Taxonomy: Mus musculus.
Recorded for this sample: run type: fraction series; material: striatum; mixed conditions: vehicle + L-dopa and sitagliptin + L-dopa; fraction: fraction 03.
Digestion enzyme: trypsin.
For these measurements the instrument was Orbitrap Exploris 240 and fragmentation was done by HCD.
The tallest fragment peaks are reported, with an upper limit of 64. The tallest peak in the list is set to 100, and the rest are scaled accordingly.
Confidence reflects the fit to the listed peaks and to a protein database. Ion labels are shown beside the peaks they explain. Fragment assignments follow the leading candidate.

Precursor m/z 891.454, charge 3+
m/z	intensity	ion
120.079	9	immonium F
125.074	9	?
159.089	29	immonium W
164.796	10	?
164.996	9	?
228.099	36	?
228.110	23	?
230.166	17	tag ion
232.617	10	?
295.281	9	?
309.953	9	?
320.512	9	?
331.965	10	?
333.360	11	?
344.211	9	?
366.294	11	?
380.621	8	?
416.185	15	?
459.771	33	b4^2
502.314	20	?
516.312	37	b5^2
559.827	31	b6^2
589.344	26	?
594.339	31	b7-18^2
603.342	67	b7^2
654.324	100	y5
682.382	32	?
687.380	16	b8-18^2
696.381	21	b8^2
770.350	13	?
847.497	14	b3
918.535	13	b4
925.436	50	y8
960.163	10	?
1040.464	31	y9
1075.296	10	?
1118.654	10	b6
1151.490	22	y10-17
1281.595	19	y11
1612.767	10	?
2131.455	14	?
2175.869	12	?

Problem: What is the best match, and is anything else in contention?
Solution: (+229.16)-MK(+229.16)EALSSWLQDGVDGFQFR
How sure: 99%